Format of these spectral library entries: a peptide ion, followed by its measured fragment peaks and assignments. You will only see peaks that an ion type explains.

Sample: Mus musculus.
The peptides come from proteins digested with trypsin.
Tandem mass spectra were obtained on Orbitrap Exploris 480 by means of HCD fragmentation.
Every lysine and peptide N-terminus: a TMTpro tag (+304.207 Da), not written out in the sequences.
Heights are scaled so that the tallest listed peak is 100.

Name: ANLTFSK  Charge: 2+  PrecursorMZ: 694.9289
228.136 = 12 <NL internal>
305.216 = 77 <intact tag>
348.259 = 20 <a1>
376.253 = 76 <b1>
451.322 = 89 <y1>
462.304 = 19 <a2>
490.298 = 100 <b2>
538.356 = 73 <y2>
575.388 = 43 <a3>
603.382 = 51 <b3>
685.426 = 64 <y3>
704.431 = 85 <b4>
786.474 = 71 <y4>
823.504 = 17 <a5>
833.489 = 29 <b5-H2O>
851.501 = 37 <b5>
899.560 = 23 <y5>
938.535 = 30 <b6>
1013.604 = 39 <y6>
Match confidence: 0.99

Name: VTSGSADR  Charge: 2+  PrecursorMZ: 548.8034
158.093 = 11 <y1-NH3>
175.120 = 100 <y1>
273.121 = 8 <y2-NH3>
274.105 = 2 <SAD internal>
290.148 = 2 <y2>
305.216 = 6 <intact tag>
344.158 = 4 <y3-NH3>
361.185 = 4 <y3>
376.290 = 7 <a1>
404.285 = 14 <b1>
488.214 = 2 <y5-NH3>
505.239 = 6 <y5>
505.334 = 6 <b2>
539.797 = 5 <prec-H2O²⁺>
574.356 = 2 <b3-H2O>
575.245 = 3 <y6-NH3>
592.271 = 6 <y6>
649.388 = 7 <b4>
676.293 = 4 <y7-NH3>
693.320 = 17 <y7>
708.425 = 4 <a5>
718.412 = 3 <b5-H2O>
736.422 = 8 <b5>
789.446 = 2 <b6-H2O>
807.459 = 4 <b6>
922.491 = 10 <b7>
Match confidence: 0.99

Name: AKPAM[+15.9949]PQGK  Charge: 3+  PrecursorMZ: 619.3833
305.216 = 23 <intact tag>
348.258 = 19 <a1>
367.233 = 13 <y4²⁺>
376.254 = 27 <b1>
404.783 = 40 <b2²⁺>
451.323 = 24 <y1>
488.828 = 44 <b4²⁺>
508.345 = 61 <y2>
562.346 = 24 <b5²⁺>
598.051 = 67 <prec-CH4SO³⁺>
636.406 = 13 <y3>
733.457 = 100 <y4>
808.557 = 26 <b2>
976.655 = 16 <b4>
984.586 = 56 <y7-CH4SO>
1048.589 = 13 <y7>
1059.694 = 11 <b5-CH4SO>
Match confidence: 0.99

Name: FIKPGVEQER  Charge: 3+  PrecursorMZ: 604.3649
120.082 = 12 <immonium F>
158.093 = 12 <y1-NH3>
175.120 = 69 <y1>
254.152 = 8 <PGV internal>
305.216 = 33 <intact tag>
383.195 = 10 <PGVE internal>
424.291 = 11 <a1>
432.223 = 27 <y3>
452.286 = 26 <b1>
499.342 = 34 <b3²⁺>
565.371 = 22 <b2>
576.379 = 16 <b5²⁺>
623.862 = 8 <y8²⁺>
625.914 = 9 <b6²⁺>
680.403 = 9 <y9²⁺>
690.437 = 10 <b7²⁺>
717.357 = 10 <y6>
797.384 = 20 <y7-NH3>
814.411 = 100 <y7>
1246.718 = 9 <y8>
1359.799 = 7 <y9>
Match confidence: 0.99

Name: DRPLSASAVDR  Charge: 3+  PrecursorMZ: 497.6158
157.109 = 4 <y1-H2O>
158.093 = 16 <y1-NH3>
159.077 = 3 <SA internal>
175.120 = 100 <y1>
273.121 = 14 <y2-NH3>
288.677 = 9 <b2²⁺>
305.216 = 3 <intact tag>
328.690 = 9 <b3-NH3²⁺>
372.190 = 4 <y3-NH3>
389.216 = 4 <y3>
420.244 = 8 <b1>
460.254 = 7 <y4>
516.297 = 11 <b7²⁺>
527.788 = 8 <y10-NH3²⁺>
536.301 = 21 <y10²⁺>
547.286 = 17 <y5>
551.816 = 20 <b8²⁺>
559.319 = 31 <b2-NH3>
601.350 = 3 <b9²⁺>
618.324 = 16 <y6>
658.867 = 10 <b10²⁺>
687.346 = 3 <y7-H2O>
705.356 = 36 <y7>
769.459 = 4 <b4-NH3>
818.442 = 10 <y8>
897.484 = 7 <y9-H2O>
915.494 = 62 <y9>
1054.571 = 3 <y10-NH3>
1102.629 = 4 <b8>
Match confidence: 0.99